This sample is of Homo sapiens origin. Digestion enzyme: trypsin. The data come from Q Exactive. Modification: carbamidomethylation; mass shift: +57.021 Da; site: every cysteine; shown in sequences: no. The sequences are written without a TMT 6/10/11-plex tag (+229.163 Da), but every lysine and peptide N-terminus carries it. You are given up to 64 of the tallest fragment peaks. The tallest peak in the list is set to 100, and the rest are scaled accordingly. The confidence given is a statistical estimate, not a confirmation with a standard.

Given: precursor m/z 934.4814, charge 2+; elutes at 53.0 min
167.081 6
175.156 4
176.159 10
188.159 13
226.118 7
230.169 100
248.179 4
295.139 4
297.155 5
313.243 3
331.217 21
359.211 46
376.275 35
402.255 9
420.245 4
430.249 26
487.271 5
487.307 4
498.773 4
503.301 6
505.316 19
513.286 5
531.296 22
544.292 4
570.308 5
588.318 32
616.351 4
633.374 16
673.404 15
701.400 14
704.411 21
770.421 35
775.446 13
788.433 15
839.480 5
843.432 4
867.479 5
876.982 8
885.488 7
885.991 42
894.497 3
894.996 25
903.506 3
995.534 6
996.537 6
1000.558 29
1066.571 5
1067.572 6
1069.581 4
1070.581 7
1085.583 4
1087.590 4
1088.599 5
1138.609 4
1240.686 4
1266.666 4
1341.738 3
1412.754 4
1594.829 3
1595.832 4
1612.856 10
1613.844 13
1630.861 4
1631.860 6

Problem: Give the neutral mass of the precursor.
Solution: 1866.948 Da = 2 × (m/z − 1.00728).

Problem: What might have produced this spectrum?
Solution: EATGLS(ph)PQAAQEK
Confidence: 0.99

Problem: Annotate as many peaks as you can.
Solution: 376.275 -> y1; 505.316 -> y2; 633.374 -> y3; 704.411 -> y4; 775.446 -> y5; 903.506 -> y6; 1000.558 -> y7; 359.211 -> b1; 430.249 -> b2; 531.296 -> b3; 588.318 -> b4; 701.400 -> b5; 487.307 -> y2-H2O; 616.351 -> y3-NH3; 1069.581 -> y8-H3PO4; 513.286 -> b3-H2O; 570.308 -> b4-H2O; 770.421 -> b6-H3PO4; 867.479 -> b7-H3PO4; 995.534 -> b8-H3PO4; 1066.571 -> b9-H3PO4; 331.217 -> a1; 402.255 -> a2; 503.301 -> a3; 673.404 -> a5; 885.488 -> precursor-H3PO4^2; 226.118 -> internal PQ; 297.155 -> internal PQA; 230.169 -> intact tag; 996.537 -> b8-H3PO4 M+1; 1067.572 -> b9-H3PO4 M+1

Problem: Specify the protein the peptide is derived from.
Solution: Zinc finger protein with KRAB and SCAN domains 1 (ZKSCAN1, P17029), residues 8 to 20.

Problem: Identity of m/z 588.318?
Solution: The ion at m/z 588.318 is b4, corresponding to the first 4 residues (EATG), charge 1+.

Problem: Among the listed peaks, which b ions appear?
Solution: b1, b2, b3, b4 and b5.